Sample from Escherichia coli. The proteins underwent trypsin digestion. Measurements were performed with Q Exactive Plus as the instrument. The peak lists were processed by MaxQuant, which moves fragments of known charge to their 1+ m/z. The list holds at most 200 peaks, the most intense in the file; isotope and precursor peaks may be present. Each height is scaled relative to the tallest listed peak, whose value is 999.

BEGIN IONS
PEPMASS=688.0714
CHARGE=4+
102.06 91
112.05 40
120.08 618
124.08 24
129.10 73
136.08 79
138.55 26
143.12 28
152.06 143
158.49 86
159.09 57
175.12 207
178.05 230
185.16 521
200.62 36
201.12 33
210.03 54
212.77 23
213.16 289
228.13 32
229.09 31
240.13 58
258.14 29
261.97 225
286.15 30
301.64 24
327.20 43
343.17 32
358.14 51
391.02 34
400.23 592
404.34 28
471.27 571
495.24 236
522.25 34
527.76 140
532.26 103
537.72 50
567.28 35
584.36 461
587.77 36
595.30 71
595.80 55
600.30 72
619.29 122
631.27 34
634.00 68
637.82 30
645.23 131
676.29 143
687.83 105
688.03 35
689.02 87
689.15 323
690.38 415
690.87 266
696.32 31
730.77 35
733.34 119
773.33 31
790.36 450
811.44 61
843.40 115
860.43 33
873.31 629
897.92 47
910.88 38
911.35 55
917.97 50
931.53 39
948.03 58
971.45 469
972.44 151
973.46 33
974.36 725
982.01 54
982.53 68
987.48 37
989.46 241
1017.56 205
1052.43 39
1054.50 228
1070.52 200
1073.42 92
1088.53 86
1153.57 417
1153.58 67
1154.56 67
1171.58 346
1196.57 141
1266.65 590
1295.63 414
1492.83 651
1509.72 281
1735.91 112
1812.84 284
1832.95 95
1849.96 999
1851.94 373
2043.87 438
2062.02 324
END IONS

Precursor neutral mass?
Result 2748.256 Da; calc: (m/z − 1.00728) × 4.

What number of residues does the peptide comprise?
Number of residues: 25.

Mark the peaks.
175.12 [y1 +R] | 532.26 [y4 +GNW] | 619.29 [y5 +S] | 733.34 [y6 +N] | 790.36 [y7 +G] | 343.17 [b3 +RAD] | 471.27 [b4 +K] | 600.30 [b5 +E] | 1196.57 [b11] | 1295.63 [b12 +V] | 1509.72 [b14 +VD] | 1812.84 [b17 +TSD] | 301.64 [y5-NH3(2+)] | 773.33 [y7-NH3] | 897.92 [b17-H2O(2+)] | 971.45 [b18-H2O(2+)] | 102.06 [imm(E)] | 120.08 [imm(F)] | 136.08 [imm(Y)] | 159.09 [imm(W)]

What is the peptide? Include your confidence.
RADKEGAASFYVVDTSDFGNSGNWR (99%)

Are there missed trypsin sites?
2, on the C-terminal side of R1 and K4.

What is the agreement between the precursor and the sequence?
Error in ppm: +1.3 (calculated m/z 688.0705).

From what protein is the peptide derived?
Protein YdgH (ydgH, P76177), residues 59 to 83.

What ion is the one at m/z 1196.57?
For m/z 1196.57, the assignment is b11: the first 11 residues (RADKEGAASFY), charge 1+.